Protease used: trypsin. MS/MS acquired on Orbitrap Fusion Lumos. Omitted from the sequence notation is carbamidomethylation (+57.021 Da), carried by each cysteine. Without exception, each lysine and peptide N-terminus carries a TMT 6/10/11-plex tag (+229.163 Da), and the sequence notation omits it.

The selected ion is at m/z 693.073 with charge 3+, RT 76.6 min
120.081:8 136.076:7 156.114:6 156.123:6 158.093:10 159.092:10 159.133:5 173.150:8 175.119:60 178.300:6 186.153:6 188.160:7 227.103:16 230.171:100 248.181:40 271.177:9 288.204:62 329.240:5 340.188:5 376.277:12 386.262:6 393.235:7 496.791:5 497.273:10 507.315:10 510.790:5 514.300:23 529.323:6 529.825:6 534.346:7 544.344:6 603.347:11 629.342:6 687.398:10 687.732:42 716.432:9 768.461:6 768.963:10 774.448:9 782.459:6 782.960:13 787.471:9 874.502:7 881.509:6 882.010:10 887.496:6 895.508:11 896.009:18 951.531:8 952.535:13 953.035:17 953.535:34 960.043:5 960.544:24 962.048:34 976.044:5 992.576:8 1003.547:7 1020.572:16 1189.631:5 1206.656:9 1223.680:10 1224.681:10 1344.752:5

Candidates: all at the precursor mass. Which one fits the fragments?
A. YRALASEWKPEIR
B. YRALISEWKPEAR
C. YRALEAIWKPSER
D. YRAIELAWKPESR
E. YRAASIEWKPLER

Answer: A

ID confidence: confident
Labelled peaks:
y1: 175.12
y2: 288.20
y4: 514.30
y6(2+): 529.32
y9: 1344.75
b1: 393.24
b7: 1020.57
b7(2+): 510.79
b8: 1206.66
b9(2+): 782.46
b11(2+): 895.51
y1-17: 158.09
y2-17: 271.18
y4-17: 497.27
b3-17: 603.35
b4-17: 716.43
b5-17: 787.47
b6-17: 874.50
b7-17: 1003.55
b8-17: 1189.63
a7: 992.58
p-17(3+): 687.40
int. PEI: 340.19
immonium Y: 136.08
immonium W: 159.09
whole tag: 230.17
y6(2+) iso1: 529.83
b11(2+) iso1: 896.01